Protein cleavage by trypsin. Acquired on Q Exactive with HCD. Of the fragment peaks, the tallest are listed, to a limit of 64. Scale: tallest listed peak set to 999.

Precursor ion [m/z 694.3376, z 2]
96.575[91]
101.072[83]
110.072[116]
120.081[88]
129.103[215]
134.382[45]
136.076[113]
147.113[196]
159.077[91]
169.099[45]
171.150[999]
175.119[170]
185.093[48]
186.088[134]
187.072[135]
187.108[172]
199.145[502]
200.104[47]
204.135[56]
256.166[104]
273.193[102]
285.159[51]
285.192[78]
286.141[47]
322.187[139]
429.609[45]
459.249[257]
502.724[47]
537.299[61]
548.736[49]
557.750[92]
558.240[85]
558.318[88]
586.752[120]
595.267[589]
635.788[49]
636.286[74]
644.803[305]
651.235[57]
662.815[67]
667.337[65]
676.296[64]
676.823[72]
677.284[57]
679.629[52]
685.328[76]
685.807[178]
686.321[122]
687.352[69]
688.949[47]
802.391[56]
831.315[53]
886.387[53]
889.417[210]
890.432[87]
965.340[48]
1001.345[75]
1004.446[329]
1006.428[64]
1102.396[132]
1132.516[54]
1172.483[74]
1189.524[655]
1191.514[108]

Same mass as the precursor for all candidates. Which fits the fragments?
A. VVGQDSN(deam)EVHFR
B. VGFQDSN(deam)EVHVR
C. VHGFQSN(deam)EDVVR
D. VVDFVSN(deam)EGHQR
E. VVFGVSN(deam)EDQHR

A, namely VVGQDSN(deam)EVHFR. Matched b and y ion counts: 15 for A, 3 for B, 3 for C, 5 for D and 5 for E.

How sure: very high
Matched peaks:
175.119,y_1
322.187,y_2
459.249,y_3
558.318,y_4
687.352,y_5
802.391,y_6
889.417,y_7
1004.446,y_8
502.724,y_8^2
1132.516,y_9
1189.524,y_10
595.267,y_10^2
644.803,y_11^2
199.145,b_2
256.166,b_3
557.750,y_9-18^2
558.240,y_9-17^2
586.752,y_10-17^2
635.788,y_11-18^2
636.286,y_11-17^2
171.150,a_2
685.328,precursor-18^2
186.088,GQ internal
285.159,VGQ internal
101.072,imm Q
110.072,imm H
120.081,imm F